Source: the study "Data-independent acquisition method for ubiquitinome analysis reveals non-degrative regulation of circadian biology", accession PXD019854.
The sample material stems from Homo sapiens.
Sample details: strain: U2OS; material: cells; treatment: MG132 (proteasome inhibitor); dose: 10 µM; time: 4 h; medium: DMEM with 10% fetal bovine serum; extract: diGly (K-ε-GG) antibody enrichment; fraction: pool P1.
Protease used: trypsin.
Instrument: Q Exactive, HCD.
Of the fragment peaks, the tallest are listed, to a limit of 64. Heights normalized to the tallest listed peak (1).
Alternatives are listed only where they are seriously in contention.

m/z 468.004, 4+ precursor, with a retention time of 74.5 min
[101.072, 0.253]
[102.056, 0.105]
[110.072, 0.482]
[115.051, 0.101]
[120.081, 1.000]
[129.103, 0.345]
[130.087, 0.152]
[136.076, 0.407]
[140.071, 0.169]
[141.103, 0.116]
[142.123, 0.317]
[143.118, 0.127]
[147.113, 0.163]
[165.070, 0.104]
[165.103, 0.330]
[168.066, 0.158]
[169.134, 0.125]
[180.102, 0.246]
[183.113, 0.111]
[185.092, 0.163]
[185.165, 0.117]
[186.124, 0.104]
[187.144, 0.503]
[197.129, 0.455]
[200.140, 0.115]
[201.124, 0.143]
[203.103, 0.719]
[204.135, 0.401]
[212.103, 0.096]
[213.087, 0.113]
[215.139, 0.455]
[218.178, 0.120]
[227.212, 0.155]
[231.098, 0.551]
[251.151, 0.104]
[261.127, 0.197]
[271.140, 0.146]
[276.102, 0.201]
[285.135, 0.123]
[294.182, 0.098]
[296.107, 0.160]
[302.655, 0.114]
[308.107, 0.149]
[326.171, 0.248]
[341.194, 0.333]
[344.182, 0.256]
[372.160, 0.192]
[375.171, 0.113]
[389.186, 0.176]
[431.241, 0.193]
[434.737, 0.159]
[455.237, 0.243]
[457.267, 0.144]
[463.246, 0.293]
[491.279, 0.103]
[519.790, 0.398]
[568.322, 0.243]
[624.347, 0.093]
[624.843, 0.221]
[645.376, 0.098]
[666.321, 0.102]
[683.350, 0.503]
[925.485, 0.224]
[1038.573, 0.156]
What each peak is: [(147.113, "y1"), (204.135, "y2"), (341.194, "y3"), (455.237, "y4"), (568.322, "y5"), (683.350, "y6"), (925.485, "y7"), (463.246, "y7²⁺"), (1038.573, "y8"), (519.790, "y8²⁺"), (215.139, "b2"), (344.182, "b3"), (457.267, "b4"), (129.103, "y1-H2O"), (130.087, "y1-NH3"), (186.124, "y2-H2O"), (666.321, "y6-NH3"), (624.347, "y10-H2O²⁺"), (624.843, "y10-NH3²⁺"), (197.129, "b2-H2O"), (326.171, "b3-H2O"), (187.144, "a2"), (203.103, "int TE-CO"), (213.087, "int TE-H2O"), (231.098, "int TE"), (261.127, "int LM(ox)"), (276.102, "int M(ox)Q"), (375.171, "int M(ox)QV"), (389.186, "int LM(ox)Q"), (101.072, "imm. Q"), (102.056, "imm. E"), (110.072, "imm. H")]
Rank 1: ITELM(ox)QVLK(gg)DLNHGK (confidence 99%)
PTMs: oxidation on M5 and a diglycine remnant of ubiquitin on K9 | Share of listed intensity explained: 60% | Cleavages seen: 11 of 14 | Taxon: Homo sapiens | Observed mass: 1867.987 Da | Residues whose order the peaks leave open: I1-T2, M5-V7